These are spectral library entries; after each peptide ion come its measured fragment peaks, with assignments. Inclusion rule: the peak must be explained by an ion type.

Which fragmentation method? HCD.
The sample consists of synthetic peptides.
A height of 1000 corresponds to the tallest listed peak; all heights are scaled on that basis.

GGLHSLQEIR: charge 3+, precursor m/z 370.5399
[
- pic 110.071 / 123 immonium H
- pic 115.050 / 121 b(2)
- pic 175.119 / 294 y(1)
- pic 251.150 / 151 internal-LH
- pic 264.150 / 127 y(4)-H2O^2
- pic 283.158 / 88 b(6)^2
- pic 288.203 / 645 y(2)
- pic 365.195 / 87 b(4)
- pic 399.234 / 118 y(3)-H2O
- pic 417.245 / 1000 y(3)
- pic 433.227 / 140 y(7)-NH3^2
- pic 441.743 / 156 y(7)^2
- pic 452.225 / 100 b(5)
- pic 489.772 / 180 y(8)-NH3^2
- pic 498.286 / 100 y(8)^2
- pic 518.282 / 141 y(9)-NH3^2
- pic 527.295 / 71 y(4)-H2O
- pic 528.277 / 624 y(4)-NH3
- pic 545.304 / 391 y(4)
- pic 547.299 / 153 b(6)-H2O
- pic 565.310 / 140 b(6)
- pic 728.393 / 136 y(6)-NH3
- pic 745.420 / 126 y(6)
]
Confidence: firm